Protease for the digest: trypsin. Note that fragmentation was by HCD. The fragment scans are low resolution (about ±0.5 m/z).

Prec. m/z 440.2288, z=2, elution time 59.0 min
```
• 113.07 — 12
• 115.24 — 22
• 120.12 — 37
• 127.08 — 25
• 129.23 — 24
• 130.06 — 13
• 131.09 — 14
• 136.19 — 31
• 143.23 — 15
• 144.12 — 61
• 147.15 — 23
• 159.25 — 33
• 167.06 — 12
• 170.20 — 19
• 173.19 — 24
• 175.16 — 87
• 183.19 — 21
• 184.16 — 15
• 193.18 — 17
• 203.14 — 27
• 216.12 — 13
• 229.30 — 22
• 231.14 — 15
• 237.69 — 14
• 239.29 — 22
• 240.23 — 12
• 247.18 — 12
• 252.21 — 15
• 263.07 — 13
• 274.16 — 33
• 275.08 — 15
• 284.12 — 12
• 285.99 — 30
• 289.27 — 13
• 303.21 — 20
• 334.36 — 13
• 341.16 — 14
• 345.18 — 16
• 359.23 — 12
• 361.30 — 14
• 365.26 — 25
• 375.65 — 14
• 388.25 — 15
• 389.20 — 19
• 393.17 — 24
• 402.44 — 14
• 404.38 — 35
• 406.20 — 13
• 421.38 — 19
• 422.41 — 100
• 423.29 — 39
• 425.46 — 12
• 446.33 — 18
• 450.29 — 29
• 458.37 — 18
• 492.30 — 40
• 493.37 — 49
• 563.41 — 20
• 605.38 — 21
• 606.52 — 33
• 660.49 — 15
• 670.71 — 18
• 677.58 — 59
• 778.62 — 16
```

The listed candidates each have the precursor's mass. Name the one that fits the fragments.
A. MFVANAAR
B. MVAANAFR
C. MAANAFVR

Result: C, MAANAFVR. Matches among the b and y ions: 3 for A, 4 for B and 9 for C.

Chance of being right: 99%
Peak identities:
421.38: y3
492.30: y4
606.52: y5
677.58: y6
203.14: b2
388.25: b4
175.16: y1 or a2
274.16: y2 or b3
120.12: imm. F